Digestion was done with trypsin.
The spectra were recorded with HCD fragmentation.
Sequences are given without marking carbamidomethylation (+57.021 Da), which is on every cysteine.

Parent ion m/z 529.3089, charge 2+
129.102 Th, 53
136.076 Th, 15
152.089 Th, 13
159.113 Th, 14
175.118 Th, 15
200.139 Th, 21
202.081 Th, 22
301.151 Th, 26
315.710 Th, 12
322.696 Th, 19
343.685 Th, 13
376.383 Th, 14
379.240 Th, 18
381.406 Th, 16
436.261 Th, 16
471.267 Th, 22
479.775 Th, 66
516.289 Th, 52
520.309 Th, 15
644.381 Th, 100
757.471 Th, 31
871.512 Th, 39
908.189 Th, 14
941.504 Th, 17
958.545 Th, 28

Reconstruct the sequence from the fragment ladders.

The uncharged mass of the precursor at m/z 529.3089 (2+) is 1056.603 Da.

y fragments, read from the C-terminus, starting with one water and one proton (19.018):
y1 175.118: +156.100 = R
y(n) 516.289: +341.171 = a gap, not read here
y(n) 644.381: +128.092 = K
y(n) 757.471: +113.090 = L/I
y(n) 871.512: +114.041 = N
y(n) 958.545: +87.033 = S
Gap between the last y ion and the whole peptide (MH+): 99.07 = V

Result: VSNLK<341.171>R, incomplete where a mass is shown. Any L could be I.

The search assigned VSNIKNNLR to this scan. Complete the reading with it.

NNL accounts for the 341.171 gap (calc. 341.170).
The peptide's calculated mass is 1056.604 Da.

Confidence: 99%
Peaks accounted for: {"a2": 159.11, "y1": 175.12, "internal SN": 202.08, "b3": 301.15, "y5²⁺": 322.70, "y6²⁺": 379.24, "y7²⁺": 436.26, "y8-NH3²⁺": 471.27, "y8²⁺": 479.78, "y4": 516.29, "p-H2O²⁺": 520.31, "y5": 644.38, "y6": 757.47, "y7": 871.51, "y8": 958.55}